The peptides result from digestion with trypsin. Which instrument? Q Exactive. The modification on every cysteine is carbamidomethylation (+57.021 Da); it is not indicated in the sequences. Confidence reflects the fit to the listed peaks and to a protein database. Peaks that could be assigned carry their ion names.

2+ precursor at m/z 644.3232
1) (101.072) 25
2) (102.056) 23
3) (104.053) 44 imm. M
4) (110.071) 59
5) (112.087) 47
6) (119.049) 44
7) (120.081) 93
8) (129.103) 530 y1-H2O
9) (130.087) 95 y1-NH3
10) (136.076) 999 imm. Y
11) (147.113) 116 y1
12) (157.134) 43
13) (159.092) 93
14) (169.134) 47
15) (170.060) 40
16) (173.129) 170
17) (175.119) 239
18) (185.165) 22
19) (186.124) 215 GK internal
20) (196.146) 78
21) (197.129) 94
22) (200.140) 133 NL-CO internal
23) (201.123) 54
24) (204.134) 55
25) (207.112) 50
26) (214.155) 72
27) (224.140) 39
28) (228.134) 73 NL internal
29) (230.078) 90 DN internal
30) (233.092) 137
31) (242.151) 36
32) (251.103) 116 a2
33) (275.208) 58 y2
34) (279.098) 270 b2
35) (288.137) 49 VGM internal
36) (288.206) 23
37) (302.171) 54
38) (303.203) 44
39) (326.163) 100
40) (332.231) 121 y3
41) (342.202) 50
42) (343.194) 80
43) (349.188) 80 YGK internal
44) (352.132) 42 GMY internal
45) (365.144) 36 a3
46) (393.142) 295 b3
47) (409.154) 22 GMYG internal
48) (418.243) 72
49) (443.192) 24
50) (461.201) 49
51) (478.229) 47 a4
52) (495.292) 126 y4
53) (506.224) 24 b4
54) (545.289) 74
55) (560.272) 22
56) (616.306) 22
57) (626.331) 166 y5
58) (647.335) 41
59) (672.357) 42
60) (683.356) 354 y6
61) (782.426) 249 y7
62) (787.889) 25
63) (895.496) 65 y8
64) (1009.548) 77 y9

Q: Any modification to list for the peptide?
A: No modifications to list.

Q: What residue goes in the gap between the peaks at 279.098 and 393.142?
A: The gap is 114.044, which matches asparagine (N), residue mass 114.043.

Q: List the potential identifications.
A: YDNLVGMYGKK
Reliability: 99%
Also possible: none close

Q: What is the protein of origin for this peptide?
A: Histidine--tRNA ligase, mitochondrial (NCU06914, Q7S3D9), residues 403 to 413.

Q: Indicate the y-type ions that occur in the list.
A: y1, y2, y3, y4, y5, y6, y7, y8 and y9.

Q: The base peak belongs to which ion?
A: It is imm. Y at m/z 136.076: the immonium ion of tyrosine.